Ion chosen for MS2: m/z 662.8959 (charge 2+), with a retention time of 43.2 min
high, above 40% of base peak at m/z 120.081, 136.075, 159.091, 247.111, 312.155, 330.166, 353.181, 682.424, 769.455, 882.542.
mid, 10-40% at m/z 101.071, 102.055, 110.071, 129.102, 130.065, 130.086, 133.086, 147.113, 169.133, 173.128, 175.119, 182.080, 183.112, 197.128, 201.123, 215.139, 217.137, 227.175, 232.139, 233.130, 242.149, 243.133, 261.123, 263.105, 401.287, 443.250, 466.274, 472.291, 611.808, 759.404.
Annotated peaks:
175.119 → y1
472.291 → y4
682.424 → y6
769.455 → y7
882.542 → y8
201.123 → b2
330.166 → b3
443.250 → b4
183.112 → b2-H2O
312.155 → b3-H2O
173.128 → a2
102.055 → immonium E
Candidates, best first:
- LSEILSPIPTVR | 99%
PTMs: none; Chemical formula: C60H105N15O18; Monoisotopic mass: 1323.7762 Da; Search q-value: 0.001; Observed mass: 1323.777 Da; Order not shown by the fragments: L1-S2, P7-I8, P9-V11

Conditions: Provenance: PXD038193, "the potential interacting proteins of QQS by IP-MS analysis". Taxonomy: Arabidopsis thaliana. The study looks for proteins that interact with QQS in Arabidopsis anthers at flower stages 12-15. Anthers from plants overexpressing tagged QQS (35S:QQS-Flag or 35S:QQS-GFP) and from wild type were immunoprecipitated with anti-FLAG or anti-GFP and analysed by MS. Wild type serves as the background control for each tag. Experimental condition: material: anthers; time: flower stage 12-15; genotype: QQS overexpression (35S:QQS-Flag); extract: anti-FLAG immunoprecipitation. Proteins were cut into peptides with trypsin. For these measurements the instrument was LTQ and fragmentation was done by HCD.